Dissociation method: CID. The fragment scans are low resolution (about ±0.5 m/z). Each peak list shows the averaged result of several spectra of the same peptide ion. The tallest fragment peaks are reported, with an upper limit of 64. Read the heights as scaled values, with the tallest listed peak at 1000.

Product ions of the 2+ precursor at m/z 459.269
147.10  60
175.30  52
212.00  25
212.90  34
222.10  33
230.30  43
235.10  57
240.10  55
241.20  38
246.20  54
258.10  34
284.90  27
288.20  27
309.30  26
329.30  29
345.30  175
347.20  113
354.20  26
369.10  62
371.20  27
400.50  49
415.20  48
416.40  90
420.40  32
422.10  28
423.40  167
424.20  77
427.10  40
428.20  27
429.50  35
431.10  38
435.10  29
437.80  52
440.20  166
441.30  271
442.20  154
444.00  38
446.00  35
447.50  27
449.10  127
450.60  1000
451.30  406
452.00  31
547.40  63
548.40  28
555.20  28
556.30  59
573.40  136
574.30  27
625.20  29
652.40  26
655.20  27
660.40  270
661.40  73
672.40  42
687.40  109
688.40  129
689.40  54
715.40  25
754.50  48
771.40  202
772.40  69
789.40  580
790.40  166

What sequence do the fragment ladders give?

The precursor appears at m/z 459.269 with charge 2+; its neutral mass is 916.523 Da.

y series (read from the C-terminus; start 19.018, water plus a proton):
y1 147.10: +128.08 = K/Q
y2 246.20: +99.10 = V
y3 345.30: +99.10 = V
y5 547.40: +202.10 = a gap (could be A + M, or C + V, or D + S, or T + T, in either order)
y6 660.40: +113.00 = L/I
y7 789.40: +129.00 = E
Difference between MH+ and the last y ion: 128.13 = K/Q

b series, read from the N-terminus, beginning at a proton (1.007):
b2 258.10: +257.09 = a gap (could be A + W, or E + K/Q, or R + T, in either order)
b3 371.20: +113.10 = L/I
b5 573.40: +202.20 = a gap (could be A + M, or C + V, or D + S, or T + T, in either order)
b6 672.40: +99.00 = V
b7 771.40: +99.00 = V
Last b ion to whole peptide (MH+, less water): 128.12 = K/Q

These steps get as far as (K/Q)EL[202.20]VV(K/Q), leaving the gaps open. Leu and Ile weigh the same, so both are written L.

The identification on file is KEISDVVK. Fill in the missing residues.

202.20: SD, 202.059 by calculation
Its calculated mass is 916.523 Da, and the precursor gives 916.523.

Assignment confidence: 99%
Peak identities:
ion	m/z
y1	147.10
b2-H2O	240.10
y2	246.20
b2	258.10
y3	345.30
b3-NH3	354.20
b3	371.20
b4-H2O	440.20
b4-NH3	441.30
precursor-H2O²⁺	450.60
y5	547.40
y5+i	548.40
b5-H2O	555.20
b5-NH3	556.30
b5	573.40
b5+i	574.30
y6	660.40
y6+i	661.40
b6	672.40
b7-NH3	754.50
b7	771.40
y7	789.40
y7+i	790.40